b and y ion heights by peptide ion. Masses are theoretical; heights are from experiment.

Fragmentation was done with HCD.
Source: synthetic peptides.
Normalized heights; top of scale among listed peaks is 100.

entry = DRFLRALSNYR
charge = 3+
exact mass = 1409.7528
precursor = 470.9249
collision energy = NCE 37
- 175.1190 (52) "y1"
- 272.1353 (18) "b2"
- 338.1823 (15) "y2"
- 344.6981 (25) "b5++"
- 380.2166 (5) "b6++"
- 419.2037 (22) "b3"
- 436.7587 (10) "b7++"
- 440.2434 (14) "y7++"
- 452.2252 (22) "y3"
- 480.2747 (23) "b8++"
- 496.7854 (29) "y8++"
- 532.2878 (24) "b4"
- 537.2961 (60) "b9++"
- 539.2573 (100) "y4"
- 570.3196 (99) "y9++"
- 618.8278 (20) "b10++"
- 652.3413 (36) "y5"
- 723.3784 (36) "y6"
//

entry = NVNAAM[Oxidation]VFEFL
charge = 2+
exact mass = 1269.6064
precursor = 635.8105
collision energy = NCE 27
- 132.1019 (48) "y1"
- 214.1186 (17) "b2"
- 279.1703 (100) "y2"
- 399.1987 (9) "b4"
- 470.2358 (10) "b5"
- 617.2712 (28) "b6"
- 716.3396 (57) "b7"
- 863.4080 (23) "b8"
- 992.4506 (53) "b9"
- 1139.5190 (9) "b10"
//

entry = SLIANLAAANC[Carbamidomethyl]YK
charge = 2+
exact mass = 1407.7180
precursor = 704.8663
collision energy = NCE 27
- 147.1128 (18) "y1"
- 201.1234 (53) "b2"
- 310.1761 (5) "y2"
- 314.2074 (40) "b3"
- 385.2445 (13) "b4"
- 470.2068 (5) "y3"
- 499.2875 (8) "b5"
- 584.2497 (23) "y4"
- 604.8082 (5) "y11++"
- 612.3715 (20) "b6"
- 655.2868 (34) "y5"
- 726.3239 (56) "y6"
- 797.3610 (100) "y7"
- 910.4451 (38) "y8"
- 1024.4880 (41) "y9"
- 1095.5251 (71) "y10"
- 1208.6093 (16) "y11"
//

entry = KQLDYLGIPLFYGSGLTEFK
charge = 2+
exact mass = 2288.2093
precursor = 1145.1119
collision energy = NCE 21
- 147.1128 (1) "y1"
- 257.1608 (3) "b2"
- 294.1812 (9) "y2"
- 370.2449 (3) "b3"
- 423.2238 (2) "y3"
- 485.2718 (17) "b4"
- 524.2715 (4) "y4"
- 637.3555 (2) "y5"
- 648.3351 (8) "b5"
- 694.3770 (2) "y6"
- 761.4192 (21) "b6"
- 781.4091 (2) "y7"
- 838.4305 (8) "y8"
- 931.5247 (100) "b8"
- 1001.4938 (8) "y9"
- 1072.0592 (21) "b19++"
- 1081.0645 (7) "y19++"
- 1141.6616 (5) "b10"
- 1148.5623 (6) "y10"
- 1288.7300 (4) "b11"
- 1358.6991 (81) "y12"
- 1451.7933 (4) "b12"
- 1471.7832 (2) "y13"
- 1528.8046 (14) "y14"
- 1641.8887 (7) "y15"
- 1996.0426 (3) "b18"
//

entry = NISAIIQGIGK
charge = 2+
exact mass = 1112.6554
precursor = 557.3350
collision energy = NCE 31
- 147.1128 (6) "y1"
- 204.1343 (9) "y2"
- 228.1343 (33) "b2"
- 315.1663 (3) "b3"
- 317.2183 (3) "y3"
- 374.2398 (13) "y4"
- 386.2034 (4) "b4"
- 499.2875 (3) "b5"
- 502.2984 (9) "y5"
- 615.3824 (19) "y6"
- 728.4665 (15) "y7"
- 799.5036 (14) "y8"
- 886.5356 (100) "y9"
//

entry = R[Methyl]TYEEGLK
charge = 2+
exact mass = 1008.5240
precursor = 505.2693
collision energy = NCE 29
- 147.1128 (75) "y1"
- 260.1969 (14) "y2"
- 317.2183 (34) "y3"
- 347.1638 (9) "b5++"
- 375.6745 (6) "b6++"
- 435.2350 (6) "b3"
- 446.2609 (20) "y4"
- 564.2776 (33) "b4"
- 693.3203 (40) "b5"
- 738.3668 (1) "y6"
- 750.3417 (100) "b6"
- 839.4146 (6) "y7"
- 863.4258 (95) "b7"
//

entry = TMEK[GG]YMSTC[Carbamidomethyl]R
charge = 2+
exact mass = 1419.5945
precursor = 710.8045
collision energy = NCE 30
- 175.1190 (8) "y1"
- 233.0954 (18) "b2"
- 335.1496 (9) "y2"
- 362.1380 (9) "b3"
- 436.1973 (9) "y3"
- 523.2293 (51) "y4"
- 530.2391 (18) "y7++"
- 594.7604 (12) "y8++"
- 604.2759 (11) "b4"
- 654.2698 (62) "y5"
- 660.2807 (8) "y9++"
- 767.3392 (9) "b5"
- 817.3331 (100) "y6"
- 1059.4711 (40) "y7"
- 1188.5135 (41) "y8"
//

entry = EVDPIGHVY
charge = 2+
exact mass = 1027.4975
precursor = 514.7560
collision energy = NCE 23
- 182.0812 (16) "y1"
- 229.1183 (19) "b2"
- 281.1496 (4) "y2"
- 343.1870 (100) "y6++"
- 344.1452 (9) "b3"
- 400.7005 (41) "y7++"
- 418.2085 (5) "y3"
- 475.2299 (62) "y4"
- 588.3140 (14) "y5"
- 685.3668 (80) "y6"
- 748.3624 (2) "b7"
- 800.3937 (74) "y7"
//

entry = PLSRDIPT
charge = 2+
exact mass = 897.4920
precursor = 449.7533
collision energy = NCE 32
- 120.0655 (4) "y1"
- 211.1441 (7) "b2"
- 217.1183 (87) "y2"
- 285.1557 (52) "b5++"
- 330.2024 (1) "y3"
- 341.6978 (16) "b6++"
- 390.2242 (6) "b7++"
- 454.2773 (2) "b4"
- 569.3042 (100) "b5"
- 601.3304 (1) "y5"
- 682.3882 (84) "b6"
- 688.3624 (67) "y6"
- 801.4465 (55) "y7"
//